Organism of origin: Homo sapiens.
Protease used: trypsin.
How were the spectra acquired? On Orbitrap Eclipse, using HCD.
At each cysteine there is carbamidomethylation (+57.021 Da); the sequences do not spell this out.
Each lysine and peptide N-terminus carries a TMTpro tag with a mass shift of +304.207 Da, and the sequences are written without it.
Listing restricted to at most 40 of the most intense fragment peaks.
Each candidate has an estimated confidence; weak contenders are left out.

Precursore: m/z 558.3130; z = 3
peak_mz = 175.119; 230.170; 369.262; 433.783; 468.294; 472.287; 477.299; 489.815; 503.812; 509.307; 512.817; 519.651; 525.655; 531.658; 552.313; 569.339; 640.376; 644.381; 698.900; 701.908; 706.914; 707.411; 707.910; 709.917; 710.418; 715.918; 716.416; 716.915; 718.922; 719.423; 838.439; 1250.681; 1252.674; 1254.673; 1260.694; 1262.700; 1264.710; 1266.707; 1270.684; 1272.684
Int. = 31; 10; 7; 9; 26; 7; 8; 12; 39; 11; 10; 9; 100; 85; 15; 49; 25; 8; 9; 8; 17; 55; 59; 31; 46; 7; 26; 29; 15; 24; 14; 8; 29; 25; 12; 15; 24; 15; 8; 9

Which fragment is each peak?
ion	m/z
y1	175.119
y4	472.287
y5	569.339
y6	640.376
b1++	369.262
b2++	433.783
y8-H3PO4	838.439
b3-H3PO4++	468.294
b4-H3PO4++	503.812
b7-H3PO4++	644.381
parent-H3PO4+++	525.655
parent-H2O+++	552.313

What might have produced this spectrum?
KES(+79.97)APPSLR
How sure: confident, 99%

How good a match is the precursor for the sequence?
The deviation from the calculated m/z of 558.3141 is -2.1 ppm.

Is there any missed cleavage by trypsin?
1; cleavage was missed after K1.

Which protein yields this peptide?
Histone deacetylase 7 (HDAC7, Q8WUI4), residues 179 to 187.